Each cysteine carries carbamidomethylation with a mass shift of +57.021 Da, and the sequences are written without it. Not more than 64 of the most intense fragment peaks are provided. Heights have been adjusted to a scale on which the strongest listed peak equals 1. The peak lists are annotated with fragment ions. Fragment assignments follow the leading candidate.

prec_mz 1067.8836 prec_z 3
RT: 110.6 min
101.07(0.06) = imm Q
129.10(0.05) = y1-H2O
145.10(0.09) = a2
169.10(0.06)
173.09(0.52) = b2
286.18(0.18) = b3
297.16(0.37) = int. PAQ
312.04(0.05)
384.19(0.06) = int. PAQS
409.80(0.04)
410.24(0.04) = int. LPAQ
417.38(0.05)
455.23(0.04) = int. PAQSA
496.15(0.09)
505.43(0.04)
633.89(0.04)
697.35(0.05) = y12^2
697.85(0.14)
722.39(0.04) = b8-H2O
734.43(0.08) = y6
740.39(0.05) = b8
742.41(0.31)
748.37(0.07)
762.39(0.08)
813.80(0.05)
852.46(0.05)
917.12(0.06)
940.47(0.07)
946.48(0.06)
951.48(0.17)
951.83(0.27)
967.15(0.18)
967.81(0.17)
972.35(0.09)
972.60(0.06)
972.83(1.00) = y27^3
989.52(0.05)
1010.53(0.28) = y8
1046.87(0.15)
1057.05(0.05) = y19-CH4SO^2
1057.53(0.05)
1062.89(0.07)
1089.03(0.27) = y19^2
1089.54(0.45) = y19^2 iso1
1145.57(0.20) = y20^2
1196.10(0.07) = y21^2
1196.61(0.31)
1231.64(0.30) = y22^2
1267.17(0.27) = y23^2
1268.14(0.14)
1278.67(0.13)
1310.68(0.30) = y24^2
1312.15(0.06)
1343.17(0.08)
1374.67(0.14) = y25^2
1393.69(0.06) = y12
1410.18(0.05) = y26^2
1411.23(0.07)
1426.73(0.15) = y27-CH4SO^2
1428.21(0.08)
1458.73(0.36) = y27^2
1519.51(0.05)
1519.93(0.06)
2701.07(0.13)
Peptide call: TALPAQSAATLPARTQETPSAQM[Oxidation]EGFLNRK, probability 90%
Mods: oxidation on M23
Monoisotopic mass: 3200.6248 Da
Error: +1.3 ppm
From protein: Spectrin beta chain, non-erythrocytic 1 (SPTBN1, Q01082)
Species: Homo sapiens
Measured neutral mass: 3200.629 Da
Order not fixed by the main ion series: T1-A2, P12-T18, P19-Q22, M23-E24, G25-K30

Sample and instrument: Species: Homo sapiens. Experimental condition: method: Q Exactive, LC-MS/MS. The peptides come from proteins digested with trypsin. Fragmentation method: HCD.